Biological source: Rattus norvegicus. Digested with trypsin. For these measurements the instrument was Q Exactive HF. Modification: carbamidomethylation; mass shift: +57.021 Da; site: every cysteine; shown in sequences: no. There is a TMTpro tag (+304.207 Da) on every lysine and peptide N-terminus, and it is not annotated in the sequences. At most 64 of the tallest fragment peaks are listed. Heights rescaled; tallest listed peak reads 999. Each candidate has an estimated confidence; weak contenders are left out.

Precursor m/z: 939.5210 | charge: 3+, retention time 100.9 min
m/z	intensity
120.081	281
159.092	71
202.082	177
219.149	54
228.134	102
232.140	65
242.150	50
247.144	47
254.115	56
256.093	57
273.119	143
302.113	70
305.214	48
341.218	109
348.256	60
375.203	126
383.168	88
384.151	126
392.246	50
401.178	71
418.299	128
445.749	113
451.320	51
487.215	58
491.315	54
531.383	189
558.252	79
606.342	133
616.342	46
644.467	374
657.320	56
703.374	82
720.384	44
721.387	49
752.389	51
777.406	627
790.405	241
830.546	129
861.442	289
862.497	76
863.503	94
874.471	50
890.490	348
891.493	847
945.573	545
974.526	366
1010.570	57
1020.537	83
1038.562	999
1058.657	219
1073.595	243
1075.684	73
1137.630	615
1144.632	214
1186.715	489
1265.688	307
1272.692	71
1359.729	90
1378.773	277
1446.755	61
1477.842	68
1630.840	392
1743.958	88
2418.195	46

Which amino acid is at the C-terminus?
Arginine, R.

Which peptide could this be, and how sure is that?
{"ILLWDLQPSSSQAVLASSAALEGR": 0.99}

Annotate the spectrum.
945.573 is b5, 1186.715 is b7, 1630.840 is y17, 644.467 is b3, 974.526 is y10, 861.442 is y9, 1073.595 is y11, 790.405 is y8, 1058.657 is b6, 1144.632 is y12, 531.383 is b2, 830.546 is b4, 418.299 is b1, 1359.729 is y14, 1743.958 is b13, 703.374 is y7, 558.252 is internal PSSSQA, 1272.692 is y13, 159.092 is imm W, 232.140 is y2, 1446.755 is y15, 487.215 is internal PSSSQ, 305.214 is intact tag, 616.342 is y6

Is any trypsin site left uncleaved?
None.

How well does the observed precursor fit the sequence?
The mass error is +0.3 ppm, as the calculated m/z is 939.5208.

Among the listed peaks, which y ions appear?
y2, y6, y7, y8, y9, y10, y11, y12, y13, y14, y15 and y17.